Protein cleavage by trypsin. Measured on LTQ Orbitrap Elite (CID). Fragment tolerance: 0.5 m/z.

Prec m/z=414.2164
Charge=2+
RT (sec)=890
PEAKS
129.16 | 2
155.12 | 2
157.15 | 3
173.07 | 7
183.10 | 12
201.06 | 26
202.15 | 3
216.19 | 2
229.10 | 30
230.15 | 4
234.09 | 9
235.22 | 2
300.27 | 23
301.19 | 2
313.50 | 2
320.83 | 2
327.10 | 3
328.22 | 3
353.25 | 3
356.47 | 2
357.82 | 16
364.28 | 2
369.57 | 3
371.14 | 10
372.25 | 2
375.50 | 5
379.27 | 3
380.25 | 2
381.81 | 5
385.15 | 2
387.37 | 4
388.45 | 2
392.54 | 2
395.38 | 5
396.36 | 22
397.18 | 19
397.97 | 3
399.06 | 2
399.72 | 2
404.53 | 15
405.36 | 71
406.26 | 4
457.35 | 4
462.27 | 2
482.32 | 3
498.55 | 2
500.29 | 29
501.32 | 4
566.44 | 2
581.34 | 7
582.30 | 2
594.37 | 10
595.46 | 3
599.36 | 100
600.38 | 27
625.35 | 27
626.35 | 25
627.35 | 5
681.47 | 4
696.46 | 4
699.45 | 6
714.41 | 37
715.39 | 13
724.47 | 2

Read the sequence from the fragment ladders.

Neutral mass 826.418 Da (precursor m/z 414.2164, 2+).

y ions: C-terminus first, starting mass water plus a proton (19.018):
y2 234.09: +215.07 = possibly K/Q + S, or N + T
y3 371.14: +137.05 = H
y4 500.29: +129.15 = E
y5 599.36: +99.07 = V
y6 714.41: +115.05 = D
How far from the last y ion to MH+? 113.02 = L/I

From a start of one proton (1.007), the b ions read from the N-terminal end:
b2 229.10: +228.09 = possibly D + L/I, or E + V, or M + P, or N + N
b3 328.22: +99.12 = V
b4 457.35: +129.13 = E
b5 594.37: +137.02 = H
b6 681.47: +87.10 = S
Gap between the last b ion and the whole peptide (MH+, less water): 127.94 = K/Q

The sequence assigned to this spectrum is LDVEHSK, and its computed mass is 826.418 Da. These steps cannot tell L from I or K from Q.

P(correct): 0.99
What each peak is:
mz,ion
201.06,a2
229.10,b2
234.09,y2
300.27,a3
328.22,b3
353.25,y3-H2O
357.82,y6^2+
371.14,y3
372.25,y3 iso1
405.36,parent-H2O^2+
457.35,b4
482.32,y4-H2O
500.29,y4
501.32,y4 iso1
581.34,y5-H2O
594.37,b5
595.46,b5 iso1
599.36,y5
600.38,y5 iso1
681.47,b6
696.46,y6-H2O
714.41,y6
715.39,y6 iso1